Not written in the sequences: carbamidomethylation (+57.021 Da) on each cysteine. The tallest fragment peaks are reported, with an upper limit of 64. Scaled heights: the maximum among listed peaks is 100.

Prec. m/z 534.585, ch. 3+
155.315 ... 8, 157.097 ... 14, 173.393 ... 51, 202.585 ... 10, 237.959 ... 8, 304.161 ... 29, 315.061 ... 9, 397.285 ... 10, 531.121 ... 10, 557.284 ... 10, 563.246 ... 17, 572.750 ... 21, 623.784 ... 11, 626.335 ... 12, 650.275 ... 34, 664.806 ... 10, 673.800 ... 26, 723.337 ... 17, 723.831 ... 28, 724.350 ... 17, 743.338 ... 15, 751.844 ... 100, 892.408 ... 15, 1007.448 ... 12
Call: VGVTTHDLESGSDER, high, 99%
Mods: none
Elemental formula: C64H104N20O28
Calculated monoisotopic mass: 1600.7329 Da
Matched intensity: 61%
Bonds covered: 9 of 14
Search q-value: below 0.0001
Protein match: Thioredoxin reductase (trxB, A0A0D8FW26)
Fragment assignments: 304.161 [y2], 563.246 [y5], 650.275 [y6], 892.408 [y8], 1007.448 [y9], 572.750 [y10 2+], 673.800 [y12 2+], 723.337 [y13 2+], 751.844 [y14 2+], 157.097 [b2], 743.338 [y14-NH3 2+]

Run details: The analysed material came from Ferrimicrobium acidiphilum DSM 19497. The digesting enzyme was trypsin. Fragment spectra were generated by HCD and measured on Orbitrap Fusion.